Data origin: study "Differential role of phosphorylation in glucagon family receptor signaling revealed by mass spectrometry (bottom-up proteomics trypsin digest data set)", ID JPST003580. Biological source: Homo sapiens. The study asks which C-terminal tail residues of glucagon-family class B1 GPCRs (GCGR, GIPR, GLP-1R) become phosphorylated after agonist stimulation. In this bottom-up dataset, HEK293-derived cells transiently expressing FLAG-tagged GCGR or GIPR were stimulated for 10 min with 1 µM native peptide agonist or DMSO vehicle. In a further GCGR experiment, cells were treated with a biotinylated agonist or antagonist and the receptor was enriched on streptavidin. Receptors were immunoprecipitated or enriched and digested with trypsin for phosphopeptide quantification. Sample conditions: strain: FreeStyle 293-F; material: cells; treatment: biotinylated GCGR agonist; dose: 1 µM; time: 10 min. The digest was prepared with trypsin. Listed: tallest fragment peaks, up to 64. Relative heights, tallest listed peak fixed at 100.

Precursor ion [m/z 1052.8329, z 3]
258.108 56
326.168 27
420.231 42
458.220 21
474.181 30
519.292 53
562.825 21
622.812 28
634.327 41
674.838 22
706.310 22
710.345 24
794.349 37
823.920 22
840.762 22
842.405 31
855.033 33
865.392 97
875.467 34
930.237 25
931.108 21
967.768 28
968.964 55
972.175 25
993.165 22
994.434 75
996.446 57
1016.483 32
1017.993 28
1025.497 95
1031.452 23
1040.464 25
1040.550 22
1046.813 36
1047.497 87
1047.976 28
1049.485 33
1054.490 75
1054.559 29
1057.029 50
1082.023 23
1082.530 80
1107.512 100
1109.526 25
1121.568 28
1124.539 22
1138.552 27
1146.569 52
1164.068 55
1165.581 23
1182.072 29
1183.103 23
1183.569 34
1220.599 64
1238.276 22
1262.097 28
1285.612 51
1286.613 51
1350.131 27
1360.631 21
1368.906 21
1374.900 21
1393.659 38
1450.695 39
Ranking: {"GAEISEENSEGGLHVDLAQIIEAC[Carbamidomethyl]DVC[Carbamidomethyl]LK": "99%"}
Formula: C131H214N36O50S2 | Theoretical neutral mass: 3155.4751 Da | Error: +0.6 ppm | Cleavages seen: 15 of 28 | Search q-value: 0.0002 | Stretches of unproven order: G1-E3, E7-N8, S9-L17, C27-K29
Assigned peaks: b3 at 258.108 | y3 at 420.231 | b5 at 458.220 | y4 at 519.292 | y5 at 634.327 | y11++ at 674.838 | y12++ at 710.345 | y6 at 794.349 | y7 at 865.392 | b19++ at 968.964 | y8 at 994.434 | b20-H2O++ at 1016.483 | b20++ at 1025.497 | p-H2O+++ at 1046.813 | b21++ at 1082.023 | y9 at 1107.512 | b22++ at 1146.569 | y21++ at 1164.068 | b23++ at 1182.072 | y10 at 1220.599 | b24++ at 1262.097 | y23++ at 1285.612 | y24++ at 1350.131 | b26-NH3++ at 1360.631 | y25++ at 1393.659